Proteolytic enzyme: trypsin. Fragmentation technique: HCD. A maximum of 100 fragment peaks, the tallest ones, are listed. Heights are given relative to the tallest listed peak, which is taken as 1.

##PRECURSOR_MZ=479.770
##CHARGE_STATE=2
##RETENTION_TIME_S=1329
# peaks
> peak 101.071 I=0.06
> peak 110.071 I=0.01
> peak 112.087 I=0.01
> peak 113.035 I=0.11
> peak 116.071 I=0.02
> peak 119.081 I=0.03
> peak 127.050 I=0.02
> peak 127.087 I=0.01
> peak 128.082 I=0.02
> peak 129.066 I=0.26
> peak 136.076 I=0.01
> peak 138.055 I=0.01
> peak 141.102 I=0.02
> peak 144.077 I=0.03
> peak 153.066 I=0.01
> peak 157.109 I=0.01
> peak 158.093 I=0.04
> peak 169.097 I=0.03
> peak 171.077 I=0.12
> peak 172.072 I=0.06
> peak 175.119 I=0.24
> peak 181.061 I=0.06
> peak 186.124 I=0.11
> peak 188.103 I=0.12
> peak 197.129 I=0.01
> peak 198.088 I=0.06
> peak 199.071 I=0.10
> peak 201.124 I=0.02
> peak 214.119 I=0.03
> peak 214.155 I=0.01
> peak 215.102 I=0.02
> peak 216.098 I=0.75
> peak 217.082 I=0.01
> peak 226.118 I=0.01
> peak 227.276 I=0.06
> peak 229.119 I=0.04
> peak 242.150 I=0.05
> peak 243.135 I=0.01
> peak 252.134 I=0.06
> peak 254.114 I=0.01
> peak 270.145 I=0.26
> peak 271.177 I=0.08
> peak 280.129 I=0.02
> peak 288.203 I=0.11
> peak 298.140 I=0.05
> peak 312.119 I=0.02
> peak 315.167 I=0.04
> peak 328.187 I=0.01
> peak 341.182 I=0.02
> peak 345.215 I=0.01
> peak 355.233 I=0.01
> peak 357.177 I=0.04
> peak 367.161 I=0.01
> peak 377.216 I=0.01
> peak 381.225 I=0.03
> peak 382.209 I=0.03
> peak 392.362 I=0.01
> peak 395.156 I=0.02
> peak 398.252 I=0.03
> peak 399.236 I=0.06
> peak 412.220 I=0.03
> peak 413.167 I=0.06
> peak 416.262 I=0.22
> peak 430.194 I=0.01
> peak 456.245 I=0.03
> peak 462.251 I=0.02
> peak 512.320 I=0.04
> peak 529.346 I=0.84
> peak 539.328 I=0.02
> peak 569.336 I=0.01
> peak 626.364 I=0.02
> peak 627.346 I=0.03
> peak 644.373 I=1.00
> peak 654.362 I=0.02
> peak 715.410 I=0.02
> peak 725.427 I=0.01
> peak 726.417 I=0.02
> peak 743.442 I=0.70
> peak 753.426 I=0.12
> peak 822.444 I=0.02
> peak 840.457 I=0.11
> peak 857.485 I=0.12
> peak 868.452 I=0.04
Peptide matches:
1) TNVDLQIR - 99%
Molecular formula: C40H71N13O14
Matched intensity: 75%
Backbone bonds with an ion: 7 of 7
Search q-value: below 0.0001
Observed mass: 957.525 Da
Order taken from the database: none
Fragment ions: 175.119 y(1) | 288.203 y(2) | 416.262 y(3) | 529.346 y(4) | 644.373 y(5) | 743.442 y(6) | 857.485 y(7) | 216.098 b(2) | 315.167 b(3) | 430.194 b(4) | 157.109 y(1)-H2O | 158.093 y(1)-NH3 | 271.177 y(2)-NH3 | 398.252 y(3)-H2O | 399.236 y(3)-NH3 | 512.320 y(4)-NH3 | 626.364 y(5)-H2O | 627.346 y(5)-NH3 | 725.427 y(6)-H2O | 726.417 y(6)-NH3 | 840.457 y(7)-NH3 | 198.088 b(2)-H2O | 199.071 b(2)-NH3 | 298.140 b(3)-NH3 | 413.167 b(4)-NH3 | 188.103 a(2) | 186.124 NV-CO internal | 201.124 DL-CO internal | 214.119 NV internal | 214.155 LQ-CO internal | 215.102 VD internal | 229.119 DL internal | 242.150 LQ internal | 328.187 VDL internal | 355.233 LQI internal | 357.177 DLQ internal | 456.245 VDLQ internal | 101.071 imm. Q | 112.087 imm. R-NH3